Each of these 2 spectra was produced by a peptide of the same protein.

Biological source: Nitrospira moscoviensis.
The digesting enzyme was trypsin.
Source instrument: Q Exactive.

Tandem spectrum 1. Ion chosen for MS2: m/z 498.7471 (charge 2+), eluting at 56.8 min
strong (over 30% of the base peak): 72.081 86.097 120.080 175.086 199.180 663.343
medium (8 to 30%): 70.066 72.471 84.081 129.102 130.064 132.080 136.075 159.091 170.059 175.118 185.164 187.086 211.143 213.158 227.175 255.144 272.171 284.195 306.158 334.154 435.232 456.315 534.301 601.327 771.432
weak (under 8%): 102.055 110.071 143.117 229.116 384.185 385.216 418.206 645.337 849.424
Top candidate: FWEVYPR
P(correct): 99%
Alternative assignments: none
Identified fragments: Imm-P = 70.07 | Imm-V = 72.08 | Imm-E = 102.06 | Imm-F = 120.08 | Imm-Y = 136.08 | Imm-W = 159.09 | y1 = 175.12 | int(EV) = 229.12 | y2-NH3 = 255.14 | y2 = 272.17 | a2 = 306.16 | b2 = 334.15 | y3-NH3 = 418.21 | y3 = 435.23 | y4 = 534.30 | y5-H2O = 645.34 | y5 = 663.34 | y6 = 849.42

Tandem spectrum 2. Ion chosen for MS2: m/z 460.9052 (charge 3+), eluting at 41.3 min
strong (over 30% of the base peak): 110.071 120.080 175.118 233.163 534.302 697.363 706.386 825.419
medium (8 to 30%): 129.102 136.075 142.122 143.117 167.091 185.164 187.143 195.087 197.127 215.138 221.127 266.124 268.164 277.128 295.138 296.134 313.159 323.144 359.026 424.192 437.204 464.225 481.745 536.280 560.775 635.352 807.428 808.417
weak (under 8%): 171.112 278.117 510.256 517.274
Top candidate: LFTGHQYPYVR
P(correct): 99%
Alternative assignments: none
Identified fragments: Imm-H = 110.07 | Imm-F = 120.08 | Imm-Y = 136.08 | int(GH-CO) = 167.09 | y1 = 175.12 | int(GH) = 195.09 | a2 = 233.16 | int(HQ) = 266.12 | int(TGH) = 296.13 | int(GHQ) = 323.14 | int(TGHQ) = 424.19 | b8-NH3++ = 464.23 | y7++ = 481.75 | y8++ = 510.26 | y4-NH3 = 517.27 | y4 = 534.30 | y9++ = 560.78 | y5 = 697.36 | y6 = 825.42
Likely co-fragmented peptide: ITAVVFDR, 2+, precursor 460.76. Ions: b2 = 215.14 | y4 = 536.28 | y5 = 635.35 | y6 = 706.39 | y7 = 807.43

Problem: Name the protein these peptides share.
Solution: Uncharacterized protein (NITMOv2_4067, A0A0K2GHQ1).

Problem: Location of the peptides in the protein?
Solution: LFTGHQYPYVR (18-28), FWEVYPR (55-61).

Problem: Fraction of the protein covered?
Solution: Coverage 13% (18/137 residues).